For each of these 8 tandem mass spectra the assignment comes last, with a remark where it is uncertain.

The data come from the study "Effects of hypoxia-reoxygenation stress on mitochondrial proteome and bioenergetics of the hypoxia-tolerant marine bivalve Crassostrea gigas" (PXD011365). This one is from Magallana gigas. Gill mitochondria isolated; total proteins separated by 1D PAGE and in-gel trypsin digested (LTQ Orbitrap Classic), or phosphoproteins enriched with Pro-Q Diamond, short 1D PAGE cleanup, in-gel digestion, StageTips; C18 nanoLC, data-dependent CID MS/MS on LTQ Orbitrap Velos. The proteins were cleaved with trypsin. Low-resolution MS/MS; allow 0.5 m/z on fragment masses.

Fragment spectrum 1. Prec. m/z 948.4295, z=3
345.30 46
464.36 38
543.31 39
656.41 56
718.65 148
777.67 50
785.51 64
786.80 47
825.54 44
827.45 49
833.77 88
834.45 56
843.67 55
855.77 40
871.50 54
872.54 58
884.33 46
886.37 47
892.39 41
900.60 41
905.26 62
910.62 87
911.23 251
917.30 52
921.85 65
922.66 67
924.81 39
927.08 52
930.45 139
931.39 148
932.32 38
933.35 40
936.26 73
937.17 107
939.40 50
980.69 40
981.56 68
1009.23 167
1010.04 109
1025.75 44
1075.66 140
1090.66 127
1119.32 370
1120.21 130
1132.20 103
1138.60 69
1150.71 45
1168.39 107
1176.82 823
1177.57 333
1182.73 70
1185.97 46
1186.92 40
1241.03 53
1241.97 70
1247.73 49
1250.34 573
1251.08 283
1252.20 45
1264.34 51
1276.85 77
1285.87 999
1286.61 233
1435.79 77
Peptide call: LC[+57.0215]AFN[+0.9840]GYDSEIHPGISQEFQTAAMR - very likely, 85%
Elemental formula: C123H183N33O41S2 | Matched intensity: 52%
Explained peaks:
y10: 1168.39
y13 +PGI: 1435.79
y13++: 718.65
y14++ +H: 786.80
y15++ +I: 843.67
y18++ +DSE: 1009.23
y19++ +Y: 1090.66
y20++ +G: 1119.32
y21++ +N[+0.9840]: 1176.82
y22++ +F: 1250.34
y22+++: 833.77
y23++ +A: 1285.87
y24+++ +C[+57.0215]: 911.23
b3 +LC[+57.0215]A: 345.30
b7: 827.45
b17-H2O++: 937.17

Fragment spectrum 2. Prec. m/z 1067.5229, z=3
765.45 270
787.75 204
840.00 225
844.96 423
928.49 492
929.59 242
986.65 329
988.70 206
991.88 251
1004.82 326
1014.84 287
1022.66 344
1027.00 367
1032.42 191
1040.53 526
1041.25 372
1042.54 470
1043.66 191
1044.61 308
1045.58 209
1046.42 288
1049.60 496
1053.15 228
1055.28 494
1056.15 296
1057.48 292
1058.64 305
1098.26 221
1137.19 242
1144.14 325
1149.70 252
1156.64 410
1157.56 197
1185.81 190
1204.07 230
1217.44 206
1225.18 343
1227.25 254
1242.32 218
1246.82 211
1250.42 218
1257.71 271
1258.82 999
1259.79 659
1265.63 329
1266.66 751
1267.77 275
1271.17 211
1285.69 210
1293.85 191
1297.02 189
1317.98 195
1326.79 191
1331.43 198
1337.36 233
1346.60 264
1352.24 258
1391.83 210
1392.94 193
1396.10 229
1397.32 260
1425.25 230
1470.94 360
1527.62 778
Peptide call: YFVVSNTTGFTEQVVNQEVEYTQEFIK selected as M+1 - very likely, 85%
Elemental formula: C146H215N33O48 | Matched intensity: 28%
Explained peaks:
y6: 765.45
y7 +Y: 928.49
y8 +E: 1057.48
y9 +V: 1156.64
y10 +E: 1285.69
y12 +NQ: 1527.62
y16++: 991.88
y17++ +T: 1042.54
y24++: 1396.10
b11: 1217.44
b12 +E: 1346.60
b14++ +QV: 787.75
b18++: 1022.66
b24++: 1397.32
b25++ +F: 1470.94
y7 isotope: 929.59
y9 isotope: 1157.56

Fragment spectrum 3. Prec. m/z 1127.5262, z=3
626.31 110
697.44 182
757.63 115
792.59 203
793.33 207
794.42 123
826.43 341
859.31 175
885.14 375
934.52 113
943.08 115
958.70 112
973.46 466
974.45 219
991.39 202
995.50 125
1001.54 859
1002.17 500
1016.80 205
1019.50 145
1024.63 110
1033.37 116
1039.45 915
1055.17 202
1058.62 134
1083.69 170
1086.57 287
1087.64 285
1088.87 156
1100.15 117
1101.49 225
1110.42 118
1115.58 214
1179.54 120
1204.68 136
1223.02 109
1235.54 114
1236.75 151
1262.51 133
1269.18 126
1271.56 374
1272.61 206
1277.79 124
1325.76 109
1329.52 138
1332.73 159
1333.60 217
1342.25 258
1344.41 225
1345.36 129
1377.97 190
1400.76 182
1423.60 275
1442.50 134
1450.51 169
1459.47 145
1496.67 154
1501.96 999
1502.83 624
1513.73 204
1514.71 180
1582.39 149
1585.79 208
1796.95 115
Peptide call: YENKPNIC[+57.0215]VTLYGDGAANQGQ[+0.9840]LFEAYNMAK - long shot, 25% / YENKPNIC[+57.0215]VTLYGDGAANQ[+0.9840]GQLFEAYNMAK - long shot, 20% / YENKPNIC[+57.0215]VTLYGDGAAN[+0.9840]QGQLFEAYNMAK - long shot, 20% / YENKPN[+0.9840]IC[+57.0215]VTLYGDGAANQGQLFEAYNMAK - long shot, 10%
Explained peaks (best match):
y5: 626.31
y6 +A: 697.44
y7 +E: 826.43
y8 +F: 973.46
y9 +L: 1086.57
y11 +GQ[+0.9840]: 1272.61
y12 +Q: 1400.76
y13 +N: 1514.71
y14 +A: 1585.79
y26++: 1423.60
b8: 1019.50
b11 +VTL: 1332.73
b19++: 1055.17
b20++ +G: 1083.69
b22++ +Q[+0.9840]L: 1204.68
b28++: 1582.39
y13-H2O: 1496.67
b8-H2O: 1001.54
b9-NH3: 1101.49
b23-H2O++: 1269.18
b24-H2O++: 1333.60
y8 isotope: 974.45

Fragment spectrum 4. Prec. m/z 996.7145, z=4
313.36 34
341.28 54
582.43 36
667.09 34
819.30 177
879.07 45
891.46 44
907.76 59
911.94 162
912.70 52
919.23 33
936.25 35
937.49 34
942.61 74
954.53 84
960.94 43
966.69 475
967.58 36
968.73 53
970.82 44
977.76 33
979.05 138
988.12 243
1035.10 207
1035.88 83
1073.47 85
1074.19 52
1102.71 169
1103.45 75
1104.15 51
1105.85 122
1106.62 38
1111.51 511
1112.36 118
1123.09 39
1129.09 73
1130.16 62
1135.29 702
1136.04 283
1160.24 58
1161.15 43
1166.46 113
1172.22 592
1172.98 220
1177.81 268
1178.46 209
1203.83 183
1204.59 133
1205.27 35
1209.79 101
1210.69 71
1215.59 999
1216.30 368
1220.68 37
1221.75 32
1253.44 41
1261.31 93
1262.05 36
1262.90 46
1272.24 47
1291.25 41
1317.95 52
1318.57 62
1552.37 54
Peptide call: LGGILQANDGNC[+57.0215]HLDSN[+0.9840]GMYTDSSNKDYPSLSQIAVK - likely, 80% / LGGILQANDGNC[+57.0215]HLDSNGMYTDSSN[+0.9840]KDYPSLSQIAVK - long shot, 10%
Explained peaks (best match):
y9: 942.61
y11 +DY: 1220.68
y15++: 819.30
y19++: 1074.19
y20++ +G: 1102.71
y21++ +N[+0.9840]: 1160.24
y22++ +S: 1203.83
y23++ +D: 1261.31
y24++ +L: 1317.95
y28+++: 1035.10
y29+++ +D: 1073.47
y30+++ +N: 1111.51
y31+++ +A: 1135.29
y32+++ +Q: 1177.81
y33+++ +L: 1215.59
b4: 341.28
b6 +LQ: 582.43
b25++: 1318.57
y11 isotope: 1221.75

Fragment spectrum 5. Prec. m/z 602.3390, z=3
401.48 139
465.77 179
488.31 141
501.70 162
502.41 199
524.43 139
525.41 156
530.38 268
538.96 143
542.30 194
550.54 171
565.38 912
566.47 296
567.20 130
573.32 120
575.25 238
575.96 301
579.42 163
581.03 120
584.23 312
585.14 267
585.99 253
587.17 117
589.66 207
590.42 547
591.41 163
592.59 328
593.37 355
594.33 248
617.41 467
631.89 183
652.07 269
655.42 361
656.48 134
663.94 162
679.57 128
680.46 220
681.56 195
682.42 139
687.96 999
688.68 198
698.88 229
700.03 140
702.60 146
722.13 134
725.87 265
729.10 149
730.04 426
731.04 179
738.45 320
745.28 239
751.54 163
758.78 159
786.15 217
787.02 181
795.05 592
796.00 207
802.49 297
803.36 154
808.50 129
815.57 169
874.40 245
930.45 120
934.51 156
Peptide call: KTLAQIFQEQDTLIR selected as M+1 - near certain, 99%
Elemental formula: C80H134N22O25 | Matched intensity: 25%
Explained peaks:
y4: 502.41
y5 +D: 617.41
y7 +EQ: 874.40
y8++ +Q: 501.70
y9++ +F: 575.25
y10++ +I: 631.89
b5: 542.30
b6 +I: 655.42
b7 +F: 802.49
b8 +Q: 930.45
b8++: 465.77
b9++ +E: 530.38
b11++ +QD: 652.07
b12++ +T: 702.60
b14++ +LI: 815.57
b6 isotope: 656.48
b7 isotope: 803.36

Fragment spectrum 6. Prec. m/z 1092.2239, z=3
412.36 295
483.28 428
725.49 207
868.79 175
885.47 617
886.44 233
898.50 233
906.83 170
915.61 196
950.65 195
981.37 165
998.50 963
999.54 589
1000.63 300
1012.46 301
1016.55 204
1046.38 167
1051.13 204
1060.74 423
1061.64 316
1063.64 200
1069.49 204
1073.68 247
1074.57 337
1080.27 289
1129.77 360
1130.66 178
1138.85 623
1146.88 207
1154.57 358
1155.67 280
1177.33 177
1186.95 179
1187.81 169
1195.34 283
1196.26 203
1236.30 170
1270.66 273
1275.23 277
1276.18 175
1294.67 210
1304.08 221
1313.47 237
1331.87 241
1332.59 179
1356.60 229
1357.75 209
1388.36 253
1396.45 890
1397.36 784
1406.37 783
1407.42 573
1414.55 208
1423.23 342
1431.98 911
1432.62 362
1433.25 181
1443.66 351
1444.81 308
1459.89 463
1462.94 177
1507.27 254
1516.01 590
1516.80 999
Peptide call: SYVLPENVDPSKLTSSLSSDGVLC[+57.0215]IEAPAPK selected as M+1 - near certain, 98%
Elemental formula: C143H233N35O50S | Matched intensity: 48%
Explained peaks:
y4: 412.36
y5 +A: 483.28
y7 +IE: 725.49
y8 +C[+57.0215]: 885.47
y9 +L: 998.50
y11 +GV: 1154.57
y13 +SD: 1356.60
y14 +S: 1443.66
y24++: 1236.30
y27++ +PEN: 1406.37
y28++ +L: 1462.94
b20++: 1060.74
b22++ +GV: 1138.85
b23++ +L: 1195.34
b24++ +C[+57.0215]: 1275.23
b25++ +I: 1331.87
b26++ +E: 1396.45
b27++ +A: 1431.98
b29++ +PA: 1516.01
b18-H2O++: 950.65
y8 isotope: 886.44
y9 isotope: 999.54
y11 isotope: 1155.67
y14 isotope: 1444.81

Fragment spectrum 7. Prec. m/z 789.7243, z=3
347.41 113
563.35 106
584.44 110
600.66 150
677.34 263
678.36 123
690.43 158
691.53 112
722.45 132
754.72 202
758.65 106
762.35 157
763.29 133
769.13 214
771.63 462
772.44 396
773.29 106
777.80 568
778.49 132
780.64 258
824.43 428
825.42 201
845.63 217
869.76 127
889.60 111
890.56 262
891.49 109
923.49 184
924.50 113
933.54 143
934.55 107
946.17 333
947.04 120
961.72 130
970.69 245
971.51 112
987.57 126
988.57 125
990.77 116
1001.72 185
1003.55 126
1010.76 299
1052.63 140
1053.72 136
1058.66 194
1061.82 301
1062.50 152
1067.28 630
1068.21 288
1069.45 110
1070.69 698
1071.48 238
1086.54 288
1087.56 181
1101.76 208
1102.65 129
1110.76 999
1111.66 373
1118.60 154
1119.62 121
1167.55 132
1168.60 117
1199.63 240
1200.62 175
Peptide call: LLSLSDTQEVIDEVM[+15.9949]NSELSK selected as M+1 - likely, 65% / LLSLSDTQ[+0.9840]EVIDEVM[+15.9949]NSELSK - long shot, 30%
Explained peaks (best match):
y3 +LSK: 347.41
y5 +SE: 563.35
y6 +N: 677.34
y7 +M[+15.9949]: 824.43
y8 +V: 923.49
y9 +E: 1052.63
y10 +D: 1167.55
y10++: 584.44
y12++ +VI: 690.43
y13++ +E: 754.72
y15++ +TQ: 869.76
y17++ +SD: 970.69
y19++ +SL: 1070.69
b9: 987.57
b10 +V: 1086.54
b11 +I: 1199.63
b11++: 600.66
b13++ +DE: 722.45
b14++ +V: 771.63
b15++ +M[+15.9949]: 845.63
b17++ +NS: 946.17
b18++ +E: 1010.76
b19++ +L: 1067.28
b20++ +S: 1110.76
y6 isotope: 678.36
y7 isotope: 825.42
y8 isotope: 924.50
b10 isotope: 1087.56
y10 isotope: 1168.60
b11 isotope: 1200.62

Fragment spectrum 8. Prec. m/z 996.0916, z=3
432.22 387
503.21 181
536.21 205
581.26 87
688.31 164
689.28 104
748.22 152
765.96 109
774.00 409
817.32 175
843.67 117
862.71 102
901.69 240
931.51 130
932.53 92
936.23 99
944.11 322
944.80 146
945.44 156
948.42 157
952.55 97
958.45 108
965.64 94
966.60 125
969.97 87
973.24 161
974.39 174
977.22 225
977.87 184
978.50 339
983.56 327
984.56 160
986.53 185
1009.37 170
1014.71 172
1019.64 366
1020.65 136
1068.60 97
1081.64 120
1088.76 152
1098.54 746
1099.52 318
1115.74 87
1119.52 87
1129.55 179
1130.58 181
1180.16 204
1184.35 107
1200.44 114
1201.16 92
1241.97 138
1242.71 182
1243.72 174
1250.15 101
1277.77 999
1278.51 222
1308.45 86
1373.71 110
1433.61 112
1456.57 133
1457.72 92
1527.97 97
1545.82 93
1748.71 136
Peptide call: AGIQGDDVNEVYM[+15.9949]GNVC[+57.0215]QAMEGQAPC[+57.0215]R selected as M+1 - very likely, 85%
Elemental formula: C119H189N37O45S4 | Matched intensity: 36%
Explained peaks:
y3 +PC[+57.0215]R: 432.22
y4 +A: 503.21
y6 +GQ: 688.31
y7 +E: 817.32
y8 +M: 948.42
y16++: 944.11
y19++ +NEV: 1115.74
y23++: 1308.45
b11: 1098.54
b19++: 1019.64
b23++: 1241.97
b24++ +A: 1277.77
y10-H2O: 1129.55
b11 isotope: 1099.52